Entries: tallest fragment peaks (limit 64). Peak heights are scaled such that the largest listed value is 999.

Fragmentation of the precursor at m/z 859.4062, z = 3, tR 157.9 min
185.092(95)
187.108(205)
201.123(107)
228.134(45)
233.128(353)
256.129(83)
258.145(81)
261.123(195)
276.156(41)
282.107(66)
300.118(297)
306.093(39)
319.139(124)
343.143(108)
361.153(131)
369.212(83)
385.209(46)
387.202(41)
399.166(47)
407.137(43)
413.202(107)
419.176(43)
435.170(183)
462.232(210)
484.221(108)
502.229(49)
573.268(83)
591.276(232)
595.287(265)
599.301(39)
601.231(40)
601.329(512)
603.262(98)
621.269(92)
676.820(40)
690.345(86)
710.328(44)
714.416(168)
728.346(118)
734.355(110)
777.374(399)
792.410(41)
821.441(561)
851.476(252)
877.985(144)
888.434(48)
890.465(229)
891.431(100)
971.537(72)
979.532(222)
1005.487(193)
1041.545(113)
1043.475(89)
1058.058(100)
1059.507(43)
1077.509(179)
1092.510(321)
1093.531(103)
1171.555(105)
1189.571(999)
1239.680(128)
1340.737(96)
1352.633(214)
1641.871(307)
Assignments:
185.092 → internal PS
187.108 → b2
201.123 → internal SL
228.134 → internal IN
233.128 → internal YP-CO
256.129 → b3-H2O
258.145 → y2-H2O
261.123 → internal YP
276.156 → y2
282.107 → internal PSD-H2O
300.118 → internal PSD
306.093 → internal C[Propionamide]M
319.139 → internal NGF
369.212 → b4-H2O
413.202 → internal PSDI
419.176 → internal C[Propionamide]MI
462.232 → y3
502.229 → internal SVEW
573.268 → y4-H2O
591.276 → y4
595.287 → y10++
599.301 → internal PSDISV
676.820 → y11++
690.345 → y5
777.374 → y6
888.434 → b8-H2O
890.465 → y7
1005.487 → y8
1059.507 → b10-H2O
1077.509 → b10
1092.510 → y9
1171.555 → y10-H2O
1189.571 → y10
1352.633 → y11
Candidate peptides:
#1 SVSLTC[Propionamide]MINGFYPSDISVEWEK (0.70)
Observed mass: 2575.197 Da

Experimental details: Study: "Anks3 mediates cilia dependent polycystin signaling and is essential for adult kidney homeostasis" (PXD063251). Sample organism: Mus musculus. Conditions of this sample: strain: Pkd1 flox/flox; Pax8rtTA; TetOCre; material: primary kidney cell culture; extract: anti-Anks3 immunoprecipitate, 75 kDa gel band. The enzyme used for digestion was trypsin. Mass spectrometer used: Q Exactive Plus.